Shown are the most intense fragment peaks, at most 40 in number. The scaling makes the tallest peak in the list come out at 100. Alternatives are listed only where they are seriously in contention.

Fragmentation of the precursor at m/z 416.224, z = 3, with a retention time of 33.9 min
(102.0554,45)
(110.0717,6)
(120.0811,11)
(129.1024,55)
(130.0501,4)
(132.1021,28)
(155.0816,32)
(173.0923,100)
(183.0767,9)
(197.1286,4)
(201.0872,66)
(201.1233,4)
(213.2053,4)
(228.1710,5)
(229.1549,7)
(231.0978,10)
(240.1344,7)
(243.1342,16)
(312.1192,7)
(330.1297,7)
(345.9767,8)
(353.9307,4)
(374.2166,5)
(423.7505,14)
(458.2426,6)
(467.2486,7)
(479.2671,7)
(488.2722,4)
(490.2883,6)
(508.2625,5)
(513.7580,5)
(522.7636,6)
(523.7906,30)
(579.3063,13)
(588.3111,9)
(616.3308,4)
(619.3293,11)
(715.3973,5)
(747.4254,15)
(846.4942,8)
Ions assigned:
ion	m/z
Imm-E	102.0554
y1	132.1021
a2	173.0923
b2-H2O	183.0767
b2	201.0872
internal VK	228.1710
internal TE	231.0978
y2-H2O	243.1342
internal EAE-H2O	312.1192
internal EAE	330.1297
y6^2	374.2166
y7^2	423.7505
y8-H2O^2	479.2671
y8^2	488.2722
y4	490.2883
y9^2	523.7906
y10-H2O^2	579.3063
y10^2	588.3111
y5	619.3293
y6	747.4254
y7	846.4942
Candidate: AEAEVKEKTEL
Posterior probability: 0.99
PTMs: none | Molecular formula: C53H91N13O21 | Bond coverage: 8 of 10 | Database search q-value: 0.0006 | From protein: Centromere protein F (CENPF, P49454) | Taxon: Homo sapiens | Order not fixed by the main ion series: K8-E10

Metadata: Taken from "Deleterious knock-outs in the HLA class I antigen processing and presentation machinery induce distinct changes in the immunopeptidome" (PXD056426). The sample analysed here came from Homo sapiens. Sample conditions: strain: HAP1; material: cultured cells; extract: HLA class I immunopeptides (W6/32 immunoprecipitation). Protease treatment was omitted before the peptides were measured. Which instrument and fragmentation? Q Exactive HF and HCD.